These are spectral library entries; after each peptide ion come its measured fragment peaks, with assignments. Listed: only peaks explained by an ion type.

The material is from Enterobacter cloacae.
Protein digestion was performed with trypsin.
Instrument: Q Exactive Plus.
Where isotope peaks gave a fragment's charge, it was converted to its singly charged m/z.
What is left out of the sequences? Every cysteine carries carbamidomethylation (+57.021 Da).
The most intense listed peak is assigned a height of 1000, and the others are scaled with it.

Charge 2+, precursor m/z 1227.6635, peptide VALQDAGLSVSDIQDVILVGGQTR
mass_to_charge: 171.113; i: 51; label: b2
mass_to_charge: 175.119; i: 40; label: y1
mass_to_charge: 242.150; i: 72; label: LQ internal
mass_to_charge: 244.094; i: 49; label: QD internal
mass_to_charge: 276.167; i: 33; label: y2
mass_to_charge: 284.196; i: 54; label: b3
mass_to_charge: 313.188; i: 29; label: ALQ internal
mass_to_charge: 315.131; i: 28; label: QDA internal
mass_to_charge: 357.177; i: 161; label: LQD internal
mass_to_charge: 404.226; i: 24; label: y3
mass_to_charge: 412.257; i: 57; label: b4
mass_to_charge: 461.247; i: 80; label: y4
mass_to_charge: 509.272; i: 43; label: b5-H2O
mass_to_charge: 518.270; i: 1000; label: y5
mass_to_charge: 527.284; i: 113; label: b5
mass_to_charge: 580.306; i: 32; label: b6-H2O
mass_to_charge: 598.321; i: 55; label: b6
mass_to_charge: 617.338; i: 326; label: y6
mass_to_charge: 638.320; i: 37; label: b7-NH3
mass_to_charge: 655.343; i: 84; label: b7
mass_to_charge: 730.422; i: 498; label: y7
mass_to_charge: 751.401; i: 33; label: b8-NH3
mass_to_charge: 768.428; i: 95; label: b8
mass_to_charge: 837.450; i: 91; label: b9-H2O
mass_to_charge: 843.508; i: 262; label: y8
mass_to_charge: 855.462; i: 36; label: b9
mass_to_charge: 936.520; i: 37; label: b10-H2O
mass_to_charge: 942.578; i: 175; label: y9
mass_to_charge: 1057.602; i: 172; label: y10
mass_to_charge: 1156.586; i: 30; label: b12
mass_to_charge: 1185.661; i: 246; label: y11
mass_to_charge: 1298.745; i: 252; label: y12
mass_to_charge: 1413.769; i: 221; label: y13
mass_to_charge: 1500.803; i: 957; label: y14
mass_to_charge: 1512.752; i: 26; label: b15
mass_to_charge: 1599.874; i: 389; label: y15
mass_to_charge: 1669.876; i: 26; label: y16-NH3
mass_to_charge: 1686.903; i: 977; label: y16
mass_to_charge: 1799.986; i: 162; label: y17
mass_to_charge: 1838.987; i: 26; label: y18-H2O
mass_to_charge: 1857.010; i: 496; label: y18
mass_to_charge: 1928.052; i: 161; label: y19
mass_to_charge: 2043.088; i: 77; label: y20
Assignment confidence: confident

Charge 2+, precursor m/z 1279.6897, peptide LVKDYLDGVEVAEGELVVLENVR
mass_to_charge: 185.165; i: 41; label: a2
mass_to_charge: 244.130; i: 56; label: KD internal
mass_to_charge: 388.232; i: 95; label: y3
mass_to_charge: 392.183; i: 39; label: DYL internal
mass_to_charge: 407.194; i: 37; label: KDY internal
mass_to_charge: 438.272; i: 35; label: b4-H2O
mass_to_charge: 456.284; i: 159; label: b4
mass_to_charge: 517.276; i: 112; label: y4
mass_to_charge: 520.279; i: 93; label: KDYL internal
mass_to_charge: 591.354; i: 55; label: a5
mass_to_charge: 619.348; i: 141; label: b5
mass_to_charge: 630.359; i: 202; label: y5
mass_to_charge: 704.441; i: 28; label: a6
mass_to_charge: 729.429; i: 239; label: y6
mass_to_charge: 732.431; i: 151; label: b6
mass_to_charge: 828.496; i: 103; label: y7
mass_to_charge: 847.459; i: 235; label: b7
mass_to_charge: 904.481; i: 43; label: b8
mass_to_charge: 941.582; i: 104; label: y8
mass_to_charge: 975.556; i: 45; label: a9
mass_to_charge: 985.541; i: 36; label: b9-H2O
mass_to_charge: 1003.550; i: 201; label: b9
mass_to_charge: 1070.633; i: 31; label: y9
mass_to_charge: 1114.580; i: 29; label: b10-H2O
mass_to_charge: 1127.645; i: 339; label: y10
mass_to_charge: 1132.593; i: 143; label: b10
mass_to_charge: 1213.660; i: 33; label: b11-H2O
mass_to_charge: 1231.664; i: 164; label: b11
mass_to_charge: 1256.688; i: 259; label: y11
mass_to_charge: 1302.695; i: 67; label: b12
mass_to_charge: 1327.725; i: 653; label: y12
mass_to_charge: 1426.797; i: 358; label: y13
mass_to_charge: 1431.739; i: 87; label: b13
mass_to_charge: 1537.830; i: 59; label: y14-H2O
mass_to_charge: 1555.837; i: 780; label: y14
mass_to_charge: 1617.805; i: 50; label: b15
mass_to_charge: 1654.911; i: 144; label: y15
mass_to_charge: 1711.927; i: 793; label: y16
mass_to_charge: 1730.891; i: 38; label: b16
mass_to_charge: 1826.952; i: 654; label: y17
mass_to_charge: 1929.025; i: 71; label: b18
mass_to_charge: 1940.044; i: 265; label: y18
mass_to_charge: 2103.118; i: 72; label: y19
mass_to_charge: 2218.131; i: 192; label: y20
mass_to_charge: 2346.226; i: 284; label: y21
mass_to_charge: 2558.387; i: 1000; label: precursor
Assignment confidence: confident

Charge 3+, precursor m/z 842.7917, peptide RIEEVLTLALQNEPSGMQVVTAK
mass_to_charge: 185.129; i: 26; label: LA internal
mass_to_charge: 216.098; i: 20; label: NE-CO internal
mass_to_charge: 218.151; i: 28; label: y2
mass_to_charge: 226.083; i: 38; label: NE-H2O internal
mass_to_charge: 242.151; i: 44; label: LQ internal
mass_to_charge: 243.110; i: 37; label: QN internal
mass_to_charge: 244.093; i: 46; label: NE internal
mass_to_charge: 313.189; i: 15; label: ALQ internal
mass_to_charge: 319.199; i: 122; label: y3
mass_to_charge: 354.142; i: 15; label: QNE-H2O internal
mass_to_charge: 356.195; i: 16; label: LQN internal
mass_to_charge: 372.152; i: 49; label: QNE internal
mass_to_charge: 418.267; i: 70; label: y4
mass_to_charge: 485.238; i: 18; label: LQNE internal
mass_to_charge: 501.214; i: 44; label: PSGMQ internal
mass_to_charge: 517.337; i: 35; label: y5
mass_to_charge: 528.279; i: 27; label: b4
mass_to_charge: 600.284; i: 78; label: PSGMQV internal
mass_to_charge: 627.352; i: 84; label: b5
mass_to_charge: 645.399; i: 36; label: y6
mass_to_charge: 690.900; i: 20; label: b12++
mass_to_charge: 740.436; i: 117; label: b6
mass_to_charge: 823.470; i: 317; label: b7-H2O
mass_to_charge: 833.460; i: 69; label: y8
mass_to_charge: 920.488; i: 87; label: y9
mass_to_charge: 936.555; i: 220; label: b8-H2O
mass_to_charge: 954.566; i: 291; label: b8
mass_to_charge: 997.613; i: 51; label: a9
mass_to_charge: 999.541; i: 19; label: y10-H2O
mass_to_charge: 1000.521; i: 16; label: y10-NH3
mass_to_charge: 1017.543; i: 1000; label: y10
mass_to_charge: 1025.603; i: 678; label: b9
mass_to_charge: 1110.698; i: 64; label: a10
mass_to_charge: 1128.586; i: 19; label: y11-H2O
mass_to_charge: 1138.689; i: 276; label: b10
mass_to_charge: 1146.587; i: 83; label: y11
mass_to_charge: 1238.754; i: 16; label: a11
mass_to_charge: 1243.603; i: 27; label: y12-NH3
mass_to_charge: 1260.628; i: 198; label: y12
mass_to_charge: 1266.745; i: 140; label: b11
mass_to_charge: 1371.659; i: 80; label: y13-NH3
mass_to_charge: 1380.793; i: 20; label: b12
mass_to_charge: 1388.688; i: 27; label: y13
mass_to_charge: 1481.828; i: 27; label: a13
mass_to_charge: 1491.819; i: 21; label: b13-H2O
mass_to_charge: 1501.779; i: 16; label: y14
mass_to_charge: 1509.830; i: 292; label: b13
Assignment confidence: confident